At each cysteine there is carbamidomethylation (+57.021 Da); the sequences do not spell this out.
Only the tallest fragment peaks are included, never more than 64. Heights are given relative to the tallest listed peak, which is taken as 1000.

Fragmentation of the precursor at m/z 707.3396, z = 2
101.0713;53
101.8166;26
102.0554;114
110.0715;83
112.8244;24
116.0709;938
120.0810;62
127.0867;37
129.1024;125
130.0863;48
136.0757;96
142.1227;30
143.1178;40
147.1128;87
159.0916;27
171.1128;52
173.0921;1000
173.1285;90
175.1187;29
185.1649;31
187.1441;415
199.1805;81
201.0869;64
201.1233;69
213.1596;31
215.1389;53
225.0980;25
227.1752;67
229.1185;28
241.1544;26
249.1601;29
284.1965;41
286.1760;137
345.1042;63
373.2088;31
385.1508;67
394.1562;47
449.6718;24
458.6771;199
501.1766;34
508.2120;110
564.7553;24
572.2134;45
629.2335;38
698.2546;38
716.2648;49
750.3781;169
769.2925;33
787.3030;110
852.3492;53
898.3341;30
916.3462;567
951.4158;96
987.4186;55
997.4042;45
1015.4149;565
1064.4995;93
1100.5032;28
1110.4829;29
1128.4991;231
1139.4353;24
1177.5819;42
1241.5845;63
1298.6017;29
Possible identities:
1. HSM[+15.9949]EAGSAEVILGP: very strong
Modified residues: oxidation on M3
Monoisotopic mass: 1412.6606 Da
Protein's organism: Coprothermobacter proteolyticus
Precursor neutral mass: 1412.665 Da
Residues whose order the peaks leave open: H1-S2, M3-E4
Fragment annotation:
173.0921,y_2
116.0709,y_1
916.3462,b_9
1015.4149,b_10
1128.4991,b_11
458.6771,b_9++
286.1760,y_3
102.0554,E immonium
787.3030,b_8
508.2120,b_10++
951.4158,b_10-CH4SO
1064.4995,b_11-CH4SO
110.0715,H immonium
199.1805,internal-IL-CO
201.1233,internal-EV-CO
227.1752,internal-IL
385.1508,b_8-H2O++
201.0869,internal-EA
1241.5845,b_12
987.4186,a_10
852.3492,b_9-CH4SO
171.1128,internal-LG
716.2648,b_7
394.1562,b_8++
572.2134,b_5
997.4042,b_10-H2O
1177.5819,b_12-CH4SO
284.1965,internal-ILG
143.1178,internal-LG-CO
698.2546,b_7-H2O
629.2335,b_6
501.1766,b_4
769.2925,b_8-H2O
213.1596,internal-VI
185.1649,internal-VI-CO
898.3341,b_9-H2O
1110.4829,b_11-H2O
1298.6017,b_13
1100.5032,a_11
229.1185,internal-EV
225.0980,b_2
564.7553,b_11++
449.6718,b_9-H2O++

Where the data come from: Sample conditions: organism: SEM1b microbial consortium (Ruminiclostridium thermocellum, Coprothermobacter proteolyticus, Methanothermobacter thermautotrophicus and others); material: cells from culture; medium: spruce cellulose medium; time: 23 h. The proteins underwent trypsin digestion. Note that the data were acquired on Q Exactive with HCD fragmentation.